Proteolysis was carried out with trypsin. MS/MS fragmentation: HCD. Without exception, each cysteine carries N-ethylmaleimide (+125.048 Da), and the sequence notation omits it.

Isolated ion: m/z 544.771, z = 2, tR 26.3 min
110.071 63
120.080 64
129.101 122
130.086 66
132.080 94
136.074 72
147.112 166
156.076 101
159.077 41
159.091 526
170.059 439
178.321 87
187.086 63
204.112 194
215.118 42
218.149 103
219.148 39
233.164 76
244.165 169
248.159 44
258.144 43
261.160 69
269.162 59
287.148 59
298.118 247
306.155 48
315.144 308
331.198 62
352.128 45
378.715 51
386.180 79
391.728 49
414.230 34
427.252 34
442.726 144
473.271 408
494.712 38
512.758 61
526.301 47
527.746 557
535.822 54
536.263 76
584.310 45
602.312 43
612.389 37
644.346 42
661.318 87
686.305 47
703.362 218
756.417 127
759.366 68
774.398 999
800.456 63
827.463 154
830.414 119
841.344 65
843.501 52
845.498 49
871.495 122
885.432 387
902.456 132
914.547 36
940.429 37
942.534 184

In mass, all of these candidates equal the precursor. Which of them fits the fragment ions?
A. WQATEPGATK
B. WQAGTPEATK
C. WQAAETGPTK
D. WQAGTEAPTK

(A)
Matches (b and y ions) = 9 for A, 7 for B, 7 for C and 7 for D.

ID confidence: 99%
Peak identities:
129.101 y1-H2O
130.086 y1-NH3
147.112 y1
159.091 Imm-W
248.159 y2
287.148 a2
298.118 b2-NH3
315.144 b2
386.180 b3
442.726 y9-H2O^2+
473.271 y5
536.263 precursor-NH3^2+
602.312 y6
703.362 y7
774.398 y8
885.432 y9-NH3
902.456 y9